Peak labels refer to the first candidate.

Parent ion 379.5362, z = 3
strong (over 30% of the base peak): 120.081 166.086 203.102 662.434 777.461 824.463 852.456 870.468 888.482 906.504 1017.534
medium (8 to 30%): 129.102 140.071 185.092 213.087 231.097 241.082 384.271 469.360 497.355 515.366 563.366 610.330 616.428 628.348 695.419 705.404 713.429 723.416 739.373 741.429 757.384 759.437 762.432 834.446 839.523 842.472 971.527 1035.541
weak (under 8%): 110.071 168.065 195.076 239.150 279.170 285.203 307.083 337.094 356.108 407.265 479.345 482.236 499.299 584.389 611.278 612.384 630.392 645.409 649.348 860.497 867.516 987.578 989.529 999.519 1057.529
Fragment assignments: 166.086: y1 +F | 279.170: y2 +L | 407.265: y3 +K | 563.366: y4 +R | 662.434: y5 +V | 777.461: y6 +D | 906.504: y7 +E | 1035.541: y8 +E | 231.097: b2 +TE | 645.409: y5-NH3 | 1017.534: y8-H2O | 213.087: b2-H2O | 203.102: a2 | 285.203: internal RK | 384.271: internal VRK | 497.355: internal VRKL | 499.299: internal DVRK | 120.081: imm(F)
Suggested sequence: TEEDVRKLF
Probability correct: 99%
PTMs: none
Elemental formula: C50H81N13O17
Calculated mass: 1135.5873 Da
Precursor mass error: -0.5 ppm
Matched intensity: 48%
Backbone bonds with an ion: 8 of 8
Protein's organism: Homo sapiens
Precursor neutral mass: 1135.587 Da
Residues whose order the peaks leave open: none

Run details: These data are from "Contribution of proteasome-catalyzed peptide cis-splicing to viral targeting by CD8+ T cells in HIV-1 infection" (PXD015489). Sample species: Homo sapiens. Recorded for this sample: strain: C8166; material: T cell line cells; treatment: uninfected; extract: HLA class I-bound peptides (W6/32 immunoprecipitation). No protease was added before measurement. The instrument in this experiment was Orbitrap Fusion Lumos.